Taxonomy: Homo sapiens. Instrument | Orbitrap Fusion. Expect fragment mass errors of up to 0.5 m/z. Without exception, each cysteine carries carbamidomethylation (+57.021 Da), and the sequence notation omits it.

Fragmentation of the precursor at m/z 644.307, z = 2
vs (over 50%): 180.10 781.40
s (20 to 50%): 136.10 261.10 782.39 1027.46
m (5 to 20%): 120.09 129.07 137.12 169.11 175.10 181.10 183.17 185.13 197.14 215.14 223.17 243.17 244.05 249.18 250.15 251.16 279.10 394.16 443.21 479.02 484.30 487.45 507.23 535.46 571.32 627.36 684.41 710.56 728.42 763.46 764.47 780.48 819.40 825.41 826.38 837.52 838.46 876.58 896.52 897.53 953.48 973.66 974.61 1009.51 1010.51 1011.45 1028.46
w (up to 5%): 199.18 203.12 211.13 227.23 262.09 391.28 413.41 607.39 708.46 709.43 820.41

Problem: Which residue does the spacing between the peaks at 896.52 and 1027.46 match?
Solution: gap=130.94; residue=methionine (M); residue mass=131.04

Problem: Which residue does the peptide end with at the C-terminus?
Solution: R, arginine.

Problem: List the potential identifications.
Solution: LM(ox)MDPLSGQNR(+10)
ID confidence: 0.99
Next best: none close

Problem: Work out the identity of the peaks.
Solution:
mz,ion
185.13,y1
243.17,b2-H2O
244.05,b2-NH3
261.10,b2
391.28,y7^2
484.30,y4
507.23,b4
571.32,y5
684.41,y6
763.46,y7-H2O
781.40,y7
782.39,y7 iso1
896.52,y8
897.53,y8 iso1
1009.51,y9-H2O
1010.51,y9-NH3
1011.45,y9-NH3 iso1
1027.46,y9
1028.46,y9 iso1

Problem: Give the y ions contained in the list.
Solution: y1, y4, y5, y6, y7, y8 and y9.